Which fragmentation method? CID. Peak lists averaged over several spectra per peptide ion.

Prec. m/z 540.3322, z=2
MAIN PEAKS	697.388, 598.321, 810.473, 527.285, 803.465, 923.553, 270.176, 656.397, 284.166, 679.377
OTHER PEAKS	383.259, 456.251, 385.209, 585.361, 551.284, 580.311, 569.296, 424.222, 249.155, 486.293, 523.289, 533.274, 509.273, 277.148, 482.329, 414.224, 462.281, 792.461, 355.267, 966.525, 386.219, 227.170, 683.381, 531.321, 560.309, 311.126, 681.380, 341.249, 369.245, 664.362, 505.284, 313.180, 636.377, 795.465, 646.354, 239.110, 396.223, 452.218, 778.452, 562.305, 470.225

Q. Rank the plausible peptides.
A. GVLIVAAATHK (high)

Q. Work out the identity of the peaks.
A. {"227.170": "internal LI", "239.110": "internal TH", "270.176": "b3", "284.166": "y2", "313.180": "internal VAAA", "355.267": "a4", "383.259": "b4", "385.209": "y3", "386.219": "y3 M+1", "456.251": "y4", "462.281": "y9++", "482.329": "b5", "509.273": "y5-H2O", "527.285": "y5", "531.321": "precursor-H2O++", "580.311": "y6-H2O", "598.321": "y6", "679.377": "y7-H2O", "697.388": "y7", "792.461": "y8-H2O", "810.473": "y8", "923.553": "y9"}

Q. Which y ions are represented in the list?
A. y2, y3, y4, y5, y6, y7, y8 and y9.

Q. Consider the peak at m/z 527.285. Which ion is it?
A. The ion y5 accounts for m/z 527.285: the last 5 residues (AATHK), charge 1+.